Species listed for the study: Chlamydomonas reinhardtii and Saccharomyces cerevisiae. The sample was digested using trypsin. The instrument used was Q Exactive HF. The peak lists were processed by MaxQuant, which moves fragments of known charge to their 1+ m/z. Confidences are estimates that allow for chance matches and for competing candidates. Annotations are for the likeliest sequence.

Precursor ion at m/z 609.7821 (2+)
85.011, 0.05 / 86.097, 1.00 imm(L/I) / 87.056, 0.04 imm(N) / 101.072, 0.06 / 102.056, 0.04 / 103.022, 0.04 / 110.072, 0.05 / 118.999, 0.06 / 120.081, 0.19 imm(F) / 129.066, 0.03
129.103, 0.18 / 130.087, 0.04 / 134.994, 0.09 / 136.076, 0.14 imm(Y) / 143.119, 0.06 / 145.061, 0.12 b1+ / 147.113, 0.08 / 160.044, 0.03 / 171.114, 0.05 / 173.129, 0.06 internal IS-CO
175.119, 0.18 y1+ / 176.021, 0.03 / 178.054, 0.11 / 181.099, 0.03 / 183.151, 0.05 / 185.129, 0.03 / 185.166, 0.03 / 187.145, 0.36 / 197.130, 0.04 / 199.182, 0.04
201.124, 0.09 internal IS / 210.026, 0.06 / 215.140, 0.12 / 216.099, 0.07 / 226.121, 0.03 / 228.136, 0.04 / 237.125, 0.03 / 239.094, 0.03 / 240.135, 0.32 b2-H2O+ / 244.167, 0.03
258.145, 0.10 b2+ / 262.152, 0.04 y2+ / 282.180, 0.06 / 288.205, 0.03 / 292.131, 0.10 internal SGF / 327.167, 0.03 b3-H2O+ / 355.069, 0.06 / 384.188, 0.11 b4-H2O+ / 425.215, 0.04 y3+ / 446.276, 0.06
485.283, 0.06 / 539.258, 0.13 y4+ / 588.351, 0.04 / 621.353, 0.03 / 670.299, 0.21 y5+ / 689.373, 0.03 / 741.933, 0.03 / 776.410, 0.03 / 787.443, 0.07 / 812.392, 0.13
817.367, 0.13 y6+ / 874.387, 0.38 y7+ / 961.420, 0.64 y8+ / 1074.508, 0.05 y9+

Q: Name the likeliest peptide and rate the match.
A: [Carbamyl]-TISGFMNYSR
P(correct): 0.90

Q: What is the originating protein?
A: 1,3-beta-glucan synthase component FKS1 (FKS1, P38631, Saccharomyces cerevisiae), residues 953 to 962; it is shared, with other genes numbering 1.